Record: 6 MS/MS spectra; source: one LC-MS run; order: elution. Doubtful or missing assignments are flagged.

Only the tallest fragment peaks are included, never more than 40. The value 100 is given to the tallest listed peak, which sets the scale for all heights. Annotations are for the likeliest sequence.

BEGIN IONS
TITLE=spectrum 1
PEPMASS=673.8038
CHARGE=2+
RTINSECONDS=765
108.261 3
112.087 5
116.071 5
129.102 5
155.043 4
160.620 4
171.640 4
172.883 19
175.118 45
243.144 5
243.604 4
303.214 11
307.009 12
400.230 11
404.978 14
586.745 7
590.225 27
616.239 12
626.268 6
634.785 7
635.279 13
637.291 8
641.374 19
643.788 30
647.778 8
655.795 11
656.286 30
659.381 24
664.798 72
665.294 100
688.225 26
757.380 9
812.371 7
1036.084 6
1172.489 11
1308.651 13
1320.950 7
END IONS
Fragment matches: none made
Top hit: not identified

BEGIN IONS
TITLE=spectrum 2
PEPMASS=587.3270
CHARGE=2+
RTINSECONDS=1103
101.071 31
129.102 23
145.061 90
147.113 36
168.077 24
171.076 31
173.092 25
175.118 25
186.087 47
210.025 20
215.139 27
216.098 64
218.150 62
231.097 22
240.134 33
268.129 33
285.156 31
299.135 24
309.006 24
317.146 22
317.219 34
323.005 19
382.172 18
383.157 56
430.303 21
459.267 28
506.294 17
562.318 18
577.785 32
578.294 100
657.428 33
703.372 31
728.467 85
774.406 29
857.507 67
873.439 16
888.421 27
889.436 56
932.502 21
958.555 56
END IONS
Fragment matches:
- 129.102: y1-H2O
- 145.061: b2
- 147.113: y1
- 173.092: int. AT
- 186.087: int. AN
- 216.098: b3
- 218.150: y2
- 231.097: int. TE
- 299.135: b4-H2O
- 317.146: b4
- 317.219: y3
- 430.303: y4
- 506.294: y10-H2O²⁺
- 657.428: y6
- 728.467: y7
- 857.507: y8
- 958.555: y9
Top hit: SGATEANLLVAK
Confidence: 99%
Elemental formula: C50H88N14O18; Calculated mass: 1172.6401 Da; Explained intensity: 50%; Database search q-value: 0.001; Order taken from the database: S1-G2, N7-L8

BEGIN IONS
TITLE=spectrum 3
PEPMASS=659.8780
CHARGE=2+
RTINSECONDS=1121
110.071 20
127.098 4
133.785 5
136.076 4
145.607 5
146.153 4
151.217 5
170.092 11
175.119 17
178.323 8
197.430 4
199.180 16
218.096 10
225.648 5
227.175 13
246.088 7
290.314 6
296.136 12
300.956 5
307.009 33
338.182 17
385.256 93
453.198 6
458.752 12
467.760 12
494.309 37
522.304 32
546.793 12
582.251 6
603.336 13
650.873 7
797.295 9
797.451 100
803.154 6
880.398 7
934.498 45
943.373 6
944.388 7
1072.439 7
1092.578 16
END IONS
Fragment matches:
- 110.071: imm H
- 175.119: y1
- 199.180: a2
- 227.175: b2
- 296.136: int. SAH
- 385.256: y3
- 458.752: b9-H2O²⁺
- 494.309: a5
- 522.304: b5
- 546.793: y10²⁺
- 603.336: y11²⁺
- 650.873: precursor-H2O²⁺
- 797.451: y7
- 934.498: b9
- 1092.578: y10
Top hit: ILSAHPTVDPLR
Confidence: 90%
Elemental formula: C59H99N17O17; Calculated mass: 1317.7405 Da; Explained intensity: 69%; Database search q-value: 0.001; Order taken from the database: S3-H5, P6-D9, P10-L11

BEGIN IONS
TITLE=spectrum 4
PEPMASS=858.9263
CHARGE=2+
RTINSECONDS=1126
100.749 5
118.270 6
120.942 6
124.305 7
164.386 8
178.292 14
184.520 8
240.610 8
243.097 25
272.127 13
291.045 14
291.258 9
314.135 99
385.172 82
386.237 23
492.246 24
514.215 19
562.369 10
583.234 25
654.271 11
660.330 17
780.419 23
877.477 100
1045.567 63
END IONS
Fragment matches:
- 243.097: b2
- 314.135: b3
- 385.172: b4
- 386.237: y4
- 492.246: int. PPPAE
- 514.215: b5
- 583.234: b6-H2O
- 654.271: b7-H2O
- 780.419: y8
- 877.477: y9
- 1045.567: y11
Top hit: (ac)-AEAAESAPAPPPAEPAAK
Confidence: 90%
Elemental formula: C75H117N19O27; Calculated mass: 1715.8366 Da; Explained intensity: 80%; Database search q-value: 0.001; Order taken from the database: A1-E2, S6-A7, P8-A9, P11-E14, P15-K18

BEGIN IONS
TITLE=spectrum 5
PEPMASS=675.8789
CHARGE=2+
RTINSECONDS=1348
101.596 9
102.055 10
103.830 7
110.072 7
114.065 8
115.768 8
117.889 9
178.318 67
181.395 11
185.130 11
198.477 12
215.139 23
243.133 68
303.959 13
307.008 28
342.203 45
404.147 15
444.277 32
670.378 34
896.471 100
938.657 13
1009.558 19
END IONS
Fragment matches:
- 102.055: a1
- 215.139: a2
- 243.133: b2
- 342.203: b3
- 444.277: y4
- 670.378: y6
- 896.471: y8
- 1009.558: y9
Top hit: EIVIPEPEPSIK
Confidence: 90%
Elemental formula: C62H103N13O20; Calculated mass: 1349.7442 Da; Explained intensity: 60%; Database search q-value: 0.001; Order taken from the database: E1-I2, P5-E6, P7-E8, P9-K12

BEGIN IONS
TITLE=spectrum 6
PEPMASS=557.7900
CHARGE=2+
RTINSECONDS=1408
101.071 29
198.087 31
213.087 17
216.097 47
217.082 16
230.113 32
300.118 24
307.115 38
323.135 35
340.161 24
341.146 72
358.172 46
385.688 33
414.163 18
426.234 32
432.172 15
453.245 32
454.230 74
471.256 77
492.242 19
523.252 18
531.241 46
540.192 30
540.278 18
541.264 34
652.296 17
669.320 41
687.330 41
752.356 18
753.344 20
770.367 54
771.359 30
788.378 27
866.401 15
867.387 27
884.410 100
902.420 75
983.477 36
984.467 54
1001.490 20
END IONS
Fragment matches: none made
Top hit: unidentified

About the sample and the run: The biological source of the sample is Xenopus laevis. Sample conditions: material: egg extract replicating chromatin; fraction: band 01. The digesting enzyme was trypsin. Spectrometer: Orbitrap Fusion Lumos.